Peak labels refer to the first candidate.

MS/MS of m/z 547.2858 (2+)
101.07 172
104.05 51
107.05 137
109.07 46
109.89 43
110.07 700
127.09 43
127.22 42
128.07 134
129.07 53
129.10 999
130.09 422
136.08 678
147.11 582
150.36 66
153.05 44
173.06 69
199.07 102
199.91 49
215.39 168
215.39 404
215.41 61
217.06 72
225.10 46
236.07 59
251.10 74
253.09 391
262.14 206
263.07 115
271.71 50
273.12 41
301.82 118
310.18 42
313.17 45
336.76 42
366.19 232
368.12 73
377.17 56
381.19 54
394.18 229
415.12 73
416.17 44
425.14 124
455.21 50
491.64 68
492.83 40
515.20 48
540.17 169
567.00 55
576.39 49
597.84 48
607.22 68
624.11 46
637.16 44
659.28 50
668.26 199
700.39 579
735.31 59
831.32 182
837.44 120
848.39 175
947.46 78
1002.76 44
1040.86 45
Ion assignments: 147.11 [y1 +K]; 700.39 [y6]; 837.44 [y7 +H]; 129.07 [b2 +AG]; 394.18 [b4 +QH]; 735.31 [b7 +PED]; 848.39 [b8 +L]; 947.46 [b9 +V]; 129.10 [y1-H2O]; 130.09 [y1-NH3]; 101.07 [a2]; 366.19 [a4]; 455.21 [internal PEDL]; 110.07 [immonium H]
Best hit: AGQHPEDLVK
How sure: secure
Theoretical neutral mass: 1092.5564 Da; Cleavages seen: 6 of 9; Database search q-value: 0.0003; Source protein: NAD(P)H-quinone oxidoreductase subunit I (ndhI, P26525); Species: Synechocystis sp.; Neutral mass: 1092.557 Da; Order not shown by the fragments: A1-G2, P5-D7

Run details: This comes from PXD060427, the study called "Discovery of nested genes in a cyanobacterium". In terms of species, the sample is from Synechocystis sp. PCC 6803. Sample conditions: strain: PCC 6803; material: cells; genotype: wild type with plasmid pVZ322S expressing Slr1079-3xFLAG; treatment: bait: Slr1079-3xFLAG; time: 24 h after rhamnose induction; medium: CD medium (high-density cultivation); extract: anti-FLAG co-immunoprecipitation eluate. Protein digestion was performed with trypsin. The mass spectrometer used for acquisition was Q Exactive HF. Note that fragments of known charge are reported as if singly charged.